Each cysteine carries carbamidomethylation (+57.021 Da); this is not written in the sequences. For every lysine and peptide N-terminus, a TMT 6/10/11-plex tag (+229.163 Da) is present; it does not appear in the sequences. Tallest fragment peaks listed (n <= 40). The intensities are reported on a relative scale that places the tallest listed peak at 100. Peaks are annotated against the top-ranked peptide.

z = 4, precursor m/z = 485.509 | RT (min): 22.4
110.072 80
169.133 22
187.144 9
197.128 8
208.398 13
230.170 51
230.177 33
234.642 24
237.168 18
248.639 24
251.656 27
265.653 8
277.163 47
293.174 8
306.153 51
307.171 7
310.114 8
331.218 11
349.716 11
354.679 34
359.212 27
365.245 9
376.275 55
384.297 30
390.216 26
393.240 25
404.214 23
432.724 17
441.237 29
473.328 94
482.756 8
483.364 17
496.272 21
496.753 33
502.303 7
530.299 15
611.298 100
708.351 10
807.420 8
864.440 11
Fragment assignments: 376.275: y_1, 473.328: y_2, 237.168: y_2++, 359.212: b_1, 496.272: b_2, 248.639: b_2++, 611.298: b_3, 306.153: b_3++, 708.351: b_4, 354.679: b_4++, 807.420: b_5, 404.214: b_5++, 864.440: b_6, 432.724: b_6++, 496.753: b_7++, 331.218: a_1, 169.133: internal PV-CO, 197.128: internal PV, 110.072: Imm-H, 230.170: cleaved tag
Putative peptide: EHDPVGQM[Oxidation]VNNPK
Posterior probability: 0.99
Calculated monoisotopic mass: 1938.0035 Da; Explained intensity: 66%; Backbone bonds with an ion: 9 of 12; Protein: Exportin-2 (CSE1L, P55060); Organism: Homo sapiens; Measured neutral mass: 1938.007 Da

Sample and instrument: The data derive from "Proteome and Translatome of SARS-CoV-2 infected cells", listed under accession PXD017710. The biological source of the sample is Homo sapiens. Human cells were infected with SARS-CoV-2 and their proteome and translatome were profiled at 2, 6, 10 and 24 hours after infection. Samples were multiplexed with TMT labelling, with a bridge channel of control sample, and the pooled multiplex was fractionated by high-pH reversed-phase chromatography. The sample: run type: fraction series; material: cells; fraction: 3. Digest: trypsin. Instrument = Q Exactive HF; fragmentation = HCD.